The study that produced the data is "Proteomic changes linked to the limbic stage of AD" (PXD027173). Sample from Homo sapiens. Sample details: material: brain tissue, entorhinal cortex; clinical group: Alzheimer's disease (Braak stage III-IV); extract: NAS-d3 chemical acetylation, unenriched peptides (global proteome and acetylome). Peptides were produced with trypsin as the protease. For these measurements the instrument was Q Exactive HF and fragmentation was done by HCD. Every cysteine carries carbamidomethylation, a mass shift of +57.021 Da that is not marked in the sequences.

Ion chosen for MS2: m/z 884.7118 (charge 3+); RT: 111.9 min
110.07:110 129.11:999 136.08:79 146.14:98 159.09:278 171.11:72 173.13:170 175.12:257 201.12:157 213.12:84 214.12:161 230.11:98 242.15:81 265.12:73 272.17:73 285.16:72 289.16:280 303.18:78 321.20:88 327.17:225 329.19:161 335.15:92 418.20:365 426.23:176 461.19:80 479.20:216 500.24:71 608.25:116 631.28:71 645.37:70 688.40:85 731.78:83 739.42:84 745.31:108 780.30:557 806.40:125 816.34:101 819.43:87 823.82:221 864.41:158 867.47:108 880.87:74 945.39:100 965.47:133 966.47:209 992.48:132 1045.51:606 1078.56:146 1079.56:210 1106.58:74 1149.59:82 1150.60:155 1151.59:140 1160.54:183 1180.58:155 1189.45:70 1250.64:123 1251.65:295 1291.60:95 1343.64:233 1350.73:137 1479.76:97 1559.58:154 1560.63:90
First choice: SLTSEMLMLSPGSEEDEAHEGCSR
Match confidence: 90%
Close rivals: n/a
Mods: only the fixed ones; Molecular formula: C105H170N30O44S3; Mass error: -0.5 ppm; Intensity explained: 25%; Backbone bonds with an ion: 11 of 23; Source protein: Synaptotagmin-7 (SYT7, O43581); Precursor neutral mass: 2651.114 Da
Fragment annotation: 780.30 y14++; 175.12 y1+; 823.82 y15++; 479.20 y4+; 173.13 a2+; 201.12 b2+; 1559.58 y14+; 608.25 y5+; 110.07 imm. H; 745.31 y6+; 816.34 y7+; 945.39 y8+; 731.78 y13++; 461.19 y4-H2O+; 500.24 b5-H2O+; 631.28 b6-H2O+; 1189.45 y10+